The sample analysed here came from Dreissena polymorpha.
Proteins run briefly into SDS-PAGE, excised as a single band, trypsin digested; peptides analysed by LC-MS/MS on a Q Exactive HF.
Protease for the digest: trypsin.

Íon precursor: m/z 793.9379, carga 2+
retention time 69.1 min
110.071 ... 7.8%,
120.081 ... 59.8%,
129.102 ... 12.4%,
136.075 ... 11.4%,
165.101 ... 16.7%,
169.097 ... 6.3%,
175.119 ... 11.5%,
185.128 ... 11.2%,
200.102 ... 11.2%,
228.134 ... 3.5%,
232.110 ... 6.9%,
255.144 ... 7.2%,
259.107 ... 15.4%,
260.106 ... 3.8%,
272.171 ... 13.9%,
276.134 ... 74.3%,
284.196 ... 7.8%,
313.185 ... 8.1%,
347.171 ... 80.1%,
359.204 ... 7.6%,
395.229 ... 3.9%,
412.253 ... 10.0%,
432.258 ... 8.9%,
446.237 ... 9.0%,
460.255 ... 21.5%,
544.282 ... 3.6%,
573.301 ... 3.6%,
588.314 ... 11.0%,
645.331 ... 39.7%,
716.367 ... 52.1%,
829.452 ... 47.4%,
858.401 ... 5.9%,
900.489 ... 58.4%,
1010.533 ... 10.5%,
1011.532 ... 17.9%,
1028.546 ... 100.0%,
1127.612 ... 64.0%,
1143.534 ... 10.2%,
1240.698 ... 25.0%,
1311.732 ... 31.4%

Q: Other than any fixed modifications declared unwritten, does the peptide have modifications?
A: None.

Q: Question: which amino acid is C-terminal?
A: That is arginine (R).

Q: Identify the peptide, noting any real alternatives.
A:
* FQALVQALAGGATSPR (confidence 99%)

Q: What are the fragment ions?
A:
mz,ion
120.081,Imm-F
175.119,y1
185.128,internal-AL
200.102,internal-QA
228.134,internal-VQ
255.144,y2-NH3
259.107,b2-NH3
272.171,y2
276.134,b2
284.196,internal-ALV
313.185,internal-QAL
347.171,b3
359.204,y3
412.253,internal-QALV
432.258,a4
460.255,b4
588.314,y6
645.331,y7
716.367,y8
829.452,y9
900.489,y10
1010.533,y11-H2O
1028.546,y11
1127.612,b12
1240.698,y13
1311.732,y14